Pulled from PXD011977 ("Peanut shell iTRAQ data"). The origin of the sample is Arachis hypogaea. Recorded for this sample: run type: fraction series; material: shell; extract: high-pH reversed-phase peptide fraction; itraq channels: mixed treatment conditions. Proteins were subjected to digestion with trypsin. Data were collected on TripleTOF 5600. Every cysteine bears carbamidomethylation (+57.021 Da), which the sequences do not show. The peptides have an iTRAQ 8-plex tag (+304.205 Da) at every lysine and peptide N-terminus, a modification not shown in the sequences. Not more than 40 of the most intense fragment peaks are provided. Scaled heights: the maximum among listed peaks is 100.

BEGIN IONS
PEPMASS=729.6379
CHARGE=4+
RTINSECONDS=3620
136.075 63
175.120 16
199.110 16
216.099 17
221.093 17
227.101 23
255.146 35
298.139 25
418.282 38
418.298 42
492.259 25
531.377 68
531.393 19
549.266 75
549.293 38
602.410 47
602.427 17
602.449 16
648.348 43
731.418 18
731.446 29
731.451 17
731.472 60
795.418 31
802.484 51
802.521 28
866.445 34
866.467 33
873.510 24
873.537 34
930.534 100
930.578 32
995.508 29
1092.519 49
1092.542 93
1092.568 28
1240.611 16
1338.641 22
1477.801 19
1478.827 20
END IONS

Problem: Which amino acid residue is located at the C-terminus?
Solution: Arginine, R.

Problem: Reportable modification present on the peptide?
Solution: No, none to report.

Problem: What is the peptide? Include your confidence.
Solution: {"LLAEAAGYGSQLVVFPEAFVGGYPR": 0.99}

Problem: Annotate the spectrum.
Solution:
136.075: imm(Y)
175.120: y1
199.110: int PE-CO
216.099: int SQ
221.093: int GY
227.101: int PE
255.146: y2-NH3
298.139: int PEA
418.298: b1
492.259: y4
531.377: b2
602.410: b3
648.348: y6
731.451: b4
795.418: y7
802.484: b5
866.445: y8
873.537: b6
995.508: y9
1092.542: y10
1240.611: y24-H2O^2+
1478.827: b12

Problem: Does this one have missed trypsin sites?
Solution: Missed sites: 0.

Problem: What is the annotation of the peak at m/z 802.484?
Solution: The m/z 802.484 peak is b5, meaning the first 5 residues (LLAEA), charge 1+.

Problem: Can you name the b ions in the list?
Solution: b1, b2, b3, b4, b5, b6 and b12.